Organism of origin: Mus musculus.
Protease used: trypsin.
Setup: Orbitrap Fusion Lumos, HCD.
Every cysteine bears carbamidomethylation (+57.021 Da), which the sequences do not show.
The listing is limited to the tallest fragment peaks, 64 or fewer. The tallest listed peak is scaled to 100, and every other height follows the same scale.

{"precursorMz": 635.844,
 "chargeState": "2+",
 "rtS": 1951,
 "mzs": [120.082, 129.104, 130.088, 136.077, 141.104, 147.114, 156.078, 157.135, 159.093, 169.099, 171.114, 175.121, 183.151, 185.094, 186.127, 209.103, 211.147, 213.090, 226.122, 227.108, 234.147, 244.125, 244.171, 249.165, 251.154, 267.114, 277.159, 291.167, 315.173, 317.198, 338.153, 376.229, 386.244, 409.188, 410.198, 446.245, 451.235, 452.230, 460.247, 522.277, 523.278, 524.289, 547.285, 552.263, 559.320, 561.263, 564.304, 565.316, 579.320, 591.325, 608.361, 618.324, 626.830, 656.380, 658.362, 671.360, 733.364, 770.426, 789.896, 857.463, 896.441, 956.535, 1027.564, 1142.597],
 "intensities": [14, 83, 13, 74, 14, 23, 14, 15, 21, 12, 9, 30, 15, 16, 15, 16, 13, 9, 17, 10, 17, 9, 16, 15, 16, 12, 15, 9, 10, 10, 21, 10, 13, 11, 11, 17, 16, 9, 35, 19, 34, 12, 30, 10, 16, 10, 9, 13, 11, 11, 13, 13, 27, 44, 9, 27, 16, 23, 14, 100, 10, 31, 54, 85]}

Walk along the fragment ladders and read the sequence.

The precursor ion at m/z 635.844 carries charge 2+, so its neutral mass is 1269.673 Da.

Start at 19.018 (water plus a proton) and follow the y series from the C-terminus:
y1 175.121: +156.103 = R
y(n) 524.289: +349.168 = residues not identified by this step
y(n) 671.360: +147.071 = F
y(n) 770.426: +99.066 = V
y(n) 857.463: +87.037 = S
y(n) 956.535: +99.072 = V
y(n) 1027.564: +71.029 = A
y(n) 1142.597: +115.033 = D
Last y ion to whole peptide (MH+): 128.08 = K

These steps get as far as KDAVSVF[349.168]R, leaving the gaps open.

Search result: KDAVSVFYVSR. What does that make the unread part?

349.168: YVS, 349.164 by calculation
Whole peptide: calculated 1269.672 Da, measured 1269.673.

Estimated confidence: very high, 99%
Fragment assignments: 120.082 is imm. F | 136.077 is imm. Y | 175.121 is y1 | 226.122 is b2-H2O | 227.108 is b2-NH3 | 315.173 is b3 | 524.289 is y4 | 671.360 is y5 | 770.426 is y6 | 857.463 is y7 | 956.535 is y8 | 1027.564 is y9 | 1142.597 is y10